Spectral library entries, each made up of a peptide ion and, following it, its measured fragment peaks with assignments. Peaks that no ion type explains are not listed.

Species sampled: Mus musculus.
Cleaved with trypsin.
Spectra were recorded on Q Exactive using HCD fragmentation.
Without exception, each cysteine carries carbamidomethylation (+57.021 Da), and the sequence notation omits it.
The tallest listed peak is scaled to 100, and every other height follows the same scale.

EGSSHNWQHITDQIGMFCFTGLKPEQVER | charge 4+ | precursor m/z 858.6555
[345.141:7] int TDQ
[480.184:7] b5-H2O
[523.217:21] b9-H2O++
[531.290:10] y4
[532.221:48] b9++
[579.753:7] b10-H2O++
[588.763:18] b10++
[612.241:7] b6
[630.280:8] b11-H2O++
[639.286:7] b11++
[687.797:14] b12-H2O++
[696.803:18] b12++
[732.370:8] y12++
[751.823:13] b13-H2O++
[752.322:14] b13-NH3++
[757.384:100] y6
[760.829:21] b13++
[798.314:7] b7
[805.903:8] y13++
[808.861:7] b14-NH3++
[817.367:9] b14++
[845.883:13] b15++
[854.152:18] parent-H2O++++
[854.400:42] parent-NH3++++
[854.650:48] parent-NH3++++ M+1
[885.480:25] y7
[899.935:46] y15++
[908.364:14] b8-H2O
[911.402:8] b16++
[926.376:24] b8
[956.475:17] y16++
[998.557:7] y8
[1011.999:8] y17-NH3++
[1020.503:9] y17++
[1021.012:14] y17++ M+1
[1055.585:21] y9
[1063.433:12] b9
[1078.018:13] y18++
[1128.543:36] y19++
[1156.635:17] y10
[1185.081:7] y20++
[1185.583:12] y20++ M+1
[1303.694:10] y11
[1463.734:9] y12
Confidence: 99%

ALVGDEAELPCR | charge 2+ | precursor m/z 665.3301
[129.102:2] int VG-CO
[157.098:5] int VG
[157.134:69] a2
[173.055:4] int GD
[175.119:10] y1
[185.129:100] b2
[185.164:6] int LV-CO
[201.087:5] int EA
[213.160:3] int LV
[245.077:5] int DE
[258.091:2] int PC
[272.124:15] int VGD
[284.197:8] b3
[302.098:4] int GDE
[316.113:3] int DEA
[335.151:3] y2
[341.219:2] b4
[373.136:5] int GDEA
[385.208:2] int LVGD
[401.167:4] int VGDE
[415.176:11] y3-NH3
[432.203:56] y3
[438.236:2] b5-H2O
[456.243:3] b5
[486.220:2] y8-H2O++
[545.286:28] y4
[573.272:3] y10++
[585.290:2] b6
[656.321:4] b7
[674.329:23] y5
[745.367:28] y6
[785.367:3] b8
[856.405:3] y7-H2O
[874.408:25] y7
[989.436:16] y8
[1028.446:3] y9-H2O
[1046.457:81] y9
[1145.526:25] y10
Confidence: 99%